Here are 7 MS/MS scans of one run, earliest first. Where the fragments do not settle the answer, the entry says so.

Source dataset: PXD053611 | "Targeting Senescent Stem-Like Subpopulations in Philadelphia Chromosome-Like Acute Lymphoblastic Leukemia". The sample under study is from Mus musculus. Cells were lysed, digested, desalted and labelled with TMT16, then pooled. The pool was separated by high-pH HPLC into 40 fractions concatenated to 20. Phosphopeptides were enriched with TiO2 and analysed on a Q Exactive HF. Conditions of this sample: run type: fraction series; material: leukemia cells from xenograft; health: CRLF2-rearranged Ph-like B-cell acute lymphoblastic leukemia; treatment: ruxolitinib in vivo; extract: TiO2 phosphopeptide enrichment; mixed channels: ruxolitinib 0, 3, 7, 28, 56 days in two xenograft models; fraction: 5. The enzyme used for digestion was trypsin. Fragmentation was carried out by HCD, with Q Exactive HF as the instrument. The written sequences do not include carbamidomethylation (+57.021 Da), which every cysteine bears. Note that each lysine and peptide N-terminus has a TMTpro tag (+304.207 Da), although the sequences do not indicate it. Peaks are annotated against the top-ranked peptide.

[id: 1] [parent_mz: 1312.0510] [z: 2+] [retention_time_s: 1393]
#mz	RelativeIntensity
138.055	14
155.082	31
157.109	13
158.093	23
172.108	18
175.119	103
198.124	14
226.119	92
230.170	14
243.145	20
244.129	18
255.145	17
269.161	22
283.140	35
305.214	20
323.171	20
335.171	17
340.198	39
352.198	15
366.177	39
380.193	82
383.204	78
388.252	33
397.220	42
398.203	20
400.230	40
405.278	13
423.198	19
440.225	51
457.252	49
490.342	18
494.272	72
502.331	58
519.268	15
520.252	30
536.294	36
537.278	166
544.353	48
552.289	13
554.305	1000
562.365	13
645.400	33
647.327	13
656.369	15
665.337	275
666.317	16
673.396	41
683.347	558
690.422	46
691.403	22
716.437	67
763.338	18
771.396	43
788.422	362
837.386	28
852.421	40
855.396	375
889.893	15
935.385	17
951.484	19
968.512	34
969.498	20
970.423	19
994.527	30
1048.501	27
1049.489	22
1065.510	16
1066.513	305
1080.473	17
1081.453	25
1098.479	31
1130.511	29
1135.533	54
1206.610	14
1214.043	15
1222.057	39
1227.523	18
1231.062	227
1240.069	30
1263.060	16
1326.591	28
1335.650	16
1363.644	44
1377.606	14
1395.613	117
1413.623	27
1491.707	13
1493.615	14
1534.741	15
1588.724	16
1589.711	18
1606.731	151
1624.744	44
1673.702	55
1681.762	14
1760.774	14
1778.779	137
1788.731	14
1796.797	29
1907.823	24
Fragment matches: 175.119 -> y1 +R; 400.230 -> y3 +PQ; 457.252 -> y4 +G; 554.305 -> y5 +P; 683.347 -> y6 +E; 855.396 -> y8 +GD; 970.423 -> y9 +D; 1098.479 -> y10 +Q; 1227.523 -> y11 +E; 1326.591 -> y12 +V; 852.421 -> b4; 1130.511 -> b6 +YD; 157.109 -> y1-H2O; 158.093 -> y1-NH3; 383.204 -> y3-NH3; 440.225 -> y4-NH3; 537.278 -> y5-NH3; 665.337 -> y6-H2O; 666.317 -> y6-NH3; 837.386 -> y8-H2O; 1080.473 -> y10-H2O; 1081.453 -> y10-NH3; 1395.613 -> y13-H3PO4; 1673.702 -> y15-H3PO4; 1788.731 -> y16-H3PO4; 544.353 -> b2-CH4SO; 673.396 -> b3-CH4SO; 788.422 -> b4-CH4SO; 951.484 -> b5-CH4SO; 1066.513 -> b6-CH4SO; 1263.060 -> parent-H3PO4^2+; 155.082 -> internal PG; 198.124 -> internal PQ-CO; 226.119 -> internal PQ; 283.140 -> internal GPQ; 380.193 -> internal PGPQ; 305.214 -> intact tag
Proposed peptides:
- M[Oxidation]REDYDS[Phospho]VEQDGDEPGPQR (prob. 99%)
Mods: oxidation on M1 and phosphorylation on S7 | Calculated mass: 2622.0866 Da | Cleavages seen: 12 of 18 | Protein match: RNA-binding protein 8A (Rbm8a, Q9CWZ3) | Location: 50-68 | Protein's organism: Mus musculus

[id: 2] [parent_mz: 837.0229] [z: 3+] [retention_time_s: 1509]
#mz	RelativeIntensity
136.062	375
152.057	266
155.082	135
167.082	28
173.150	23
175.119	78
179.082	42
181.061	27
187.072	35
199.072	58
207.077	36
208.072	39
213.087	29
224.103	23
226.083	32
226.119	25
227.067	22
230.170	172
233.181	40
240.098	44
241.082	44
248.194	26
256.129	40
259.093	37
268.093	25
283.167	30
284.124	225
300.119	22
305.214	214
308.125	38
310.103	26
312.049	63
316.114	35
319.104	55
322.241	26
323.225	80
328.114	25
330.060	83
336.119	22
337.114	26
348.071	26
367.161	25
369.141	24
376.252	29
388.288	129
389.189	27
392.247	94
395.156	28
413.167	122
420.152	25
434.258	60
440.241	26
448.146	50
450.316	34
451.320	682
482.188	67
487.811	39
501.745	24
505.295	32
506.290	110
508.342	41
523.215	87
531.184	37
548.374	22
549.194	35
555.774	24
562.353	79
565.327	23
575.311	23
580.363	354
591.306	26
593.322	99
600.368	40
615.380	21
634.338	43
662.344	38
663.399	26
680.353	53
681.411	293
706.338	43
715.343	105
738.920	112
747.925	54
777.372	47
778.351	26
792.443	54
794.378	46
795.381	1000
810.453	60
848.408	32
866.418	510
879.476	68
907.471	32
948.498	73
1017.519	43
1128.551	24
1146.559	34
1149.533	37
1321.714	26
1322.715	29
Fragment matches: 451.320 -> y1 +K; 580.363 -> y2 +E; 681.411 -> y3 +T; 810.453 -> y4 +E; 392.247 -> b1 +S; 506.290 -> b2 +N; 593.322 -> b3 +S; 680.353 -> b4 +S; 795.381 -> b5 +D; 866.418 -> b6 +A; 1149.533 -> b9 +PGE; 562.353 -> y2-H2O; 663.399 -> y3-H2O; 792.443 -> y4-H2O; 879.476 -> y5-H3PO4; 440.241 -> y5-H3PO4^2+; 575.311 -> b3-H2O; 662.344 -> b4-H2O; 777.372 -> b5-H2O; 778.351 -> b5-NH3; 848.408 -> b6-H2O; 565.327 -> a3; 155.082 -> internal PG; 187.072 -> internal DA; 226.119 -> internal APG; 241.082 -> internal EE-H2O; 259.093 -> internal EE; 284.124 -> internal DAP; 316.114 -> internal GEE; 413.167 -> internal PGEE; 305.214 -> intact tag
Proposed peptides:
- SNSSDAPGEES[Phospho]SS[Phospho]ETEK (prob. 50%)
- SNSSDAPGEESS[Phospho]S[Phospho]ETEK (prob. 45%)
The fragments leave the site open.
Protein match: Nucleolar RNA helicase 2 (Ddx21, Q9JIK5) | Location: 233-249 | Protein's organism: Mus musculus

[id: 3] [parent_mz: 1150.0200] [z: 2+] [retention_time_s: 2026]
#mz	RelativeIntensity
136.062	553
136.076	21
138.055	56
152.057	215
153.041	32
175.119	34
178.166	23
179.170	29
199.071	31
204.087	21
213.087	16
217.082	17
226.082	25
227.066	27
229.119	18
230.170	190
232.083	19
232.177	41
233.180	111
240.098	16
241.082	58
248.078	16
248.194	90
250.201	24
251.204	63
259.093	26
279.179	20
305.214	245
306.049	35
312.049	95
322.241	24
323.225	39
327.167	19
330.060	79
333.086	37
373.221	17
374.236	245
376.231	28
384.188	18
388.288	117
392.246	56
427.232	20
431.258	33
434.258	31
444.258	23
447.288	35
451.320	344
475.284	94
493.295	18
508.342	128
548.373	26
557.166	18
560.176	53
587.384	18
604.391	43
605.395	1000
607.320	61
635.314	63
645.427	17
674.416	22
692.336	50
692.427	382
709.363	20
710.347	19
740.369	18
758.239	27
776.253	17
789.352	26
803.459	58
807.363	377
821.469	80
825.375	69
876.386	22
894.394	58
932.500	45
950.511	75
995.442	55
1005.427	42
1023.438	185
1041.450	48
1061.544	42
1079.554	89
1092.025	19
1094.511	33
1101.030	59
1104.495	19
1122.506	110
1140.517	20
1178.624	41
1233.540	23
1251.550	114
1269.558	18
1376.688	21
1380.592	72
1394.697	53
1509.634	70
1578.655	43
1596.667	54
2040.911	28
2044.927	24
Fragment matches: 451.320 -> y1 +K; 508.342 -> y2 +G; 605.395 -> y3 +P; 692.427 -> y4 +S; 821.469 -> y5 +E; 950.511 -> y6 +E; 1079.554 -> y7 +E; 1178.624 -> y8 +V; 392.246 -> b1 +S; 493.295 -> b2 +T; 710.347 -> b4 +CG; 825.375 -> b5 +D; 587.384 -> y3-H2O; 674.416 -> y4-H2O; 803.459 -> y5-H2O; 932.500 -> y6-H2O; 1061.544 -> y7-H2O; 1376.688 -> y10-H3PO4; 475.284 -> b2-H2O; 635.314 -> b3-H2O; 692.336 -> b4-H2O; 807.363 -> b5-H2O; 894.394 -> b6-H3PO4; 1023.438 -> b7-H3PO4; 1122.506 -> b8-H3PO4; 1251.550 -> b9-H3PO4; 1380.592 -> b10-H3PO4; 1509.634 -> b11-H3PO4; 1596.667 -> b12-H3PO4; 1101.030 -> parent-H3PO4^2+; 199.071 -> internal ES-H2O; 217.082 -> internal ES; 229.119 -> internal EV; 241.082 -> internal EE-H2O; 259.093 -> internal EE; 333.086 -> internal CGD; 305.214 -> intact tag
Proposed peptides:
- STCGDS[Phospho]EVEEESPGK (prob. 80%)
- ST[Phospho]CGDSEVEEESPGK (prob. 15%)
The fragments leave the site open.
Protein match: Bromodomain-containing protein 1 (Brd1, G5E8P1) | Location: 803-817 | Protein's organism: Mus musculus

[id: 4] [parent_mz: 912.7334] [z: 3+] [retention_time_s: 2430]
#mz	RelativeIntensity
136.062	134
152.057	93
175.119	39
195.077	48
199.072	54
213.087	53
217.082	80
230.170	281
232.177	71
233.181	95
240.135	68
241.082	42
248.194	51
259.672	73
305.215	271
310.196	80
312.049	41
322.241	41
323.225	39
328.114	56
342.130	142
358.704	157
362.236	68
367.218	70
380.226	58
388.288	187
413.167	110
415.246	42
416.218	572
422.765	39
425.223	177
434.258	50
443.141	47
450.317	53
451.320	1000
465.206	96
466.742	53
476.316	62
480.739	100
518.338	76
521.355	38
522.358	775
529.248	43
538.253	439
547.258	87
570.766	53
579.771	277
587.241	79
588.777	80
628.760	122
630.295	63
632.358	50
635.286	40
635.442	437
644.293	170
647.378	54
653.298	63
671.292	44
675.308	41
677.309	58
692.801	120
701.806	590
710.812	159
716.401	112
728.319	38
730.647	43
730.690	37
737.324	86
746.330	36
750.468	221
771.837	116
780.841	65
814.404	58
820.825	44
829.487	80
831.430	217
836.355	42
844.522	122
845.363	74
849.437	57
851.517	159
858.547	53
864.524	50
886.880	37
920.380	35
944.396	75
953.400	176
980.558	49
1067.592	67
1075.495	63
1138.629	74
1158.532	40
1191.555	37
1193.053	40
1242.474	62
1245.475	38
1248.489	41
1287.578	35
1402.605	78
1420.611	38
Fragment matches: 451.320 -> y1 +K; 522.358 -> y2 +A; 635.442 -> y3 +L; 750.468 -> y4 +D; 851.517 -> y5 +T; 980.558 -> y6 +E; 362.236 -> b1 +G; 518.338 -> b2 +R; 259.672 -> b2^2+; 647.378 -> b3 +E; 465.206 -> b5^2+ +S[Phospho]D; 587.241 -> b7^2+ +ED; 953.400 -> y14-NH3^2+; 716.401 -> b4-H3PO4; 358.704 -> b4-H3PO4^2+; 831.430 -> b5-H3PO4; 416.218 -> b5-H3PO4^2+; 480.739 -> b6-H3PO4^2+; 1075.495 -> b7-H3PO4; 538.253 -> b7-H3PO4^2+; 588.777 -> b8-H3PO4^2+; 628.760 -> b8-H2O^2+; 653.298 -> b9-H3PO4^2+; 1420.611 -> b10-H3PO4; 710.812 -> b10-H3PO4^2+; 746.330 -> b11-H3PO4^2+; 199.072 -> internal DT-H2O; 217.082 -> internal DT; 305.215 -> intact tag
Proposed peptides:
- GRES[Phospho]DEDTEDAS[Phospho]ETDLAK (prob. 95%)
Mods: phosphorylation on S4 and phosphorylation on S12 | Calculated mass: 2735.1709 Da | Cleavages seen: 11 of 17 | Protein match: Sin3 histone deacetylase corepressor complex component SDS3 (Suds3, Q8BR65) | Location: 42-59 | Protein's organism: Mus musculus

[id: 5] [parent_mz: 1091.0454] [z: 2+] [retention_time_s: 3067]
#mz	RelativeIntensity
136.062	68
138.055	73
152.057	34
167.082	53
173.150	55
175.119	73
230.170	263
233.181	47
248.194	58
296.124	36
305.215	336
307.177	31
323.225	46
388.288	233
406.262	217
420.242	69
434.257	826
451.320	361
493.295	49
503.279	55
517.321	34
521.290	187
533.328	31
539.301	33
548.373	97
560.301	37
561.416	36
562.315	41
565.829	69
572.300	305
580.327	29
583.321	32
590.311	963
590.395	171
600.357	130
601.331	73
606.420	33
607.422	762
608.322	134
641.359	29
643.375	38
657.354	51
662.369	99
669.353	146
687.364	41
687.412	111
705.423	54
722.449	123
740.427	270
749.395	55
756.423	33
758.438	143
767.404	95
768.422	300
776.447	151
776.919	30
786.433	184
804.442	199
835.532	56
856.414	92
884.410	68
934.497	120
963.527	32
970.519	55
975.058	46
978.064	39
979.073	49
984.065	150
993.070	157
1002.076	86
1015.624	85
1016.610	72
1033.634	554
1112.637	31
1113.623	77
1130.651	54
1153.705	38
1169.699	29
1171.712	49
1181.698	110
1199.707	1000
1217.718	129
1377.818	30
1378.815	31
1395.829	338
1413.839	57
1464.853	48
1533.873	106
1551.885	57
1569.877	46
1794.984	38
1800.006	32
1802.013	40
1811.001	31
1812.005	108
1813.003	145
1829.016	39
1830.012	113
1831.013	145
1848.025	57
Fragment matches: 451.320 -> y1 +K; 607.422 -> y2 +R; 722.449 -> y3 +D; 835.532 -> y4 +L; 1033.634 -> y6 +PT; 517.321 -> y6^2+; 434.257 -> b1 +E; 521.290 -> b2 +S; 884.410 -> b5 +S[Phospho]PV; 590.395 -> y2-NH3; 705.423 -> y3-NH3; 1015.624 -> y6-H2O; 1016.610 -> y6-NH3; 1199.707 -> y8-H3PO4; 600.357 -> y8-H3PO4^2+; 1395.829 -> y10-H3PO4; 503.279 -> b2-H2O; 590.311 -> b3-H3PO4; 687.364 -> b4-H3PO4; 786.433 -> b5-H3PO4; 406.262 -> a1; 493.295 -> a2; 856.414 -> a5; 583.321 -> internal PTLDR; 305.215 -> intact tag
Proposed peptides:
- ESS[Phospho]PVPS[Phospho]PTLDRK (prob. 99%)
Mods: phosphorylation on S3 and phosphorylation on S7 | Calculated mass: 2180.0777 Da | Cleavages seen: 8 of 12 | Protein match: Spectrin beta chain, non-erythrocytic 1 (Sptbn1, Q62261) | Location: 2162-2174 | Protein's organism: Mus musculus

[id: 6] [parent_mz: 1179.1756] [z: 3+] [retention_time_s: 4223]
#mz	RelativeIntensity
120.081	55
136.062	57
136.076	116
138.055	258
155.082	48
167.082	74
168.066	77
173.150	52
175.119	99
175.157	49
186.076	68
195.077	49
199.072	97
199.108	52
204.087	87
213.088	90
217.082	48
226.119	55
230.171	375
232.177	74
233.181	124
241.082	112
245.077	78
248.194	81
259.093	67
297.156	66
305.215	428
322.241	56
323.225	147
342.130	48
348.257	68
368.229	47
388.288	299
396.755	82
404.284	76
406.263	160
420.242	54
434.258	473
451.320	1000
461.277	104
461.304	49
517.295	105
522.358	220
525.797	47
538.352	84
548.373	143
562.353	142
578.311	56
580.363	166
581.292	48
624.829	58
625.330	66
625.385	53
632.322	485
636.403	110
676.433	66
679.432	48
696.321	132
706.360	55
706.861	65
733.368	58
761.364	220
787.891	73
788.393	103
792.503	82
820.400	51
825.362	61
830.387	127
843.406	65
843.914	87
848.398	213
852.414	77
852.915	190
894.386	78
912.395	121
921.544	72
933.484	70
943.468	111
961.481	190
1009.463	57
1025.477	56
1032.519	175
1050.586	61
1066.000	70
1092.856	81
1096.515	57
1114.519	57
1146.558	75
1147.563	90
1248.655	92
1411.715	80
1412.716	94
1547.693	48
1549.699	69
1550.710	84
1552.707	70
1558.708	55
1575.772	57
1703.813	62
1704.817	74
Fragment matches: 451.320 -> y1 +K; 522.358 -> y2 +A; 636.403 -> y3 +N; 792.503 -> y4 +R; 396.755 -> y4^2+; 921.544 -> y5 +E; 461.277 -> y5^2+; 1050.586 -> y6 +E; 525.797 -> y6^2+; 434.258 -> b1 +E; 581.292 -> b2 +M[Oxidation]; 696.321 -> b3 +D; 825.362 -> b4 +E; 912.395 -> b5 +S; 1025.477 -> b6 +L; 1096.515 -> b7 +A; 1248.655 -> y8-H3PO4; 624.829 -> y8-H3PO4^2+; 1411.715 -> y9-H3PO4; 706.360 -> y9-H3PO4^2+; 787.891 -> y10-H3PO4^2+; 1703.813 -> y11-H3PO4; 852.414 -> y11-H3PO4^2+; 517.295 -> b2-CH4SO; 632.322 -> b3-CH4SO; 761.364 -> b4-CH4SO; 848.398 -> b5-CH4SO; 894.386 -> b5-H2O; 961.481 -> b6-CH4SO; 1032.519 -> b7-CH4SO; 1146.558 -> b8-CH4SO; 406.263 -> a1; 136.076 -> imm Y; 305.215 -> intact tag; 625.330 -> y8-H3PO4^2+ iso1; 706.861 -> y9-H3PO4^2+ iso1; 788.393 -> y10-H3PO4^2+ iso1; 1147.563 -> b8-CH4SO iso1; 1412.716 -> y9-H3PO4 iso1; 1704.817 -> y11-H3PO4 iso1
Proposed peptides:
- EM[Oxidation]DESLANLS[Phospho]EDEYYS[Phospho]EEERNAK (prob. 99%)
Mods: oxidation on M2, phosphorylation on S10 and phosphorylation on S16 | Calculated mass: 3534.4920 Da | Cleavages seen: 13 of 22 | Protein match: Lysine-specific histone demethylase 1A (Kdm1a, Q6ZQ88) | Location: 123-145 | Protein's organism: Mus musculus

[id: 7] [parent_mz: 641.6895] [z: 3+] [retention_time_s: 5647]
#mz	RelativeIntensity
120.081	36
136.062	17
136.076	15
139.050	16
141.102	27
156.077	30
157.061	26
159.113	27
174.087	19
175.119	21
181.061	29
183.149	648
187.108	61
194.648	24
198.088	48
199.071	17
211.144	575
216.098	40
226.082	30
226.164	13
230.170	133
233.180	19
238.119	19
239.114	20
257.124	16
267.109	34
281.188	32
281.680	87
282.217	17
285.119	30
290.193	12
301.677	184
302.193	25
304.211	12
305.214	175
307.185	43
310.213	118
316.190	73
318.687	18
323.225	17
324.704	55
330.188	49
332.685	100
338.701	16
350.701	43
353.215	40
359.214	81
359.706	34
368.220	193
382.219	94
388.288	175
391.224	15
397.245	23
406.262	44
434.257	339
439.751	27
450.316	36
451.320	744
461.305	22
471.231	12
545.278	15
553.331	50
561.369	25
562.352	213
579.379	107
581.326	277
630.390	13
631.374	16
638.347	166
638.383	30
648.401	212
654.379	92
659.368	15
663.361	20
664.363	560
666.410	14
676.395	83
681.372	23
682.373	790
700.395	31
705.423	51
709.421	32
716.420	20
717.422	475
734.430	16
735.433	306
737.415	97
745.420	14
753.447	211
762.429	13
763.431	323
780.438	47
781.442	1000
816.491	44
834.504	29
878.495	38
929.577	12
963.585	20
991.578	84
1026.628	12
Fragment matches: 451.320 -> y1 +K; 226.164 -> y1^2+; 579.379 -> y2 +Q; 290.193 -> y2^2+; 434.257 -> b1 +E; 581.326 -> b2 +F; 682.373 -> b3 +T; 781.442 -> b4 +V; 878.495 -> b5 +P; 991.578 -> b6 +I; 561.369 -> y2-H2O; 562.352 -> y2-NH3; 281.680 -> y2-NH3^2+; 648.401 -> y3-H3PO4; 324.704 -> y3-H3PO4^2+; 735.433 -> y4-H3PO4; 368.220 -> y4-H3PO4^2+; 834.504 -> y5-H3PO4; 663.361 -> y9-NH3^2+; 664.363 -> b3-H2O; 763.431 -> b4-H2O; 406.262 -> a1; 553.331 -> a2; 654.379 -> a3; 753.447 -> a4; 963.585 -> a6; 159.113 -> internal VS-CO; 183.149 -> internal PI-CO; 187.108 -> internal VS; 211.144 -> internal PI; 310.213 -> internal VPI; 397.245 -> internal PIVS; 120.081 -> imm F; 305.214 -> intact tag
Proposed peptides:
- EFTVPIVSS[Phospho]QK (prob. 50%)
- EFTVPIVS[Phospho]SQK (prob. 45%)
The fragments leave the site open.
Protein match: Hemogen (Hemgn, Q9ERZ0) | Location: 372-382 | Protein's organism: Mus musculus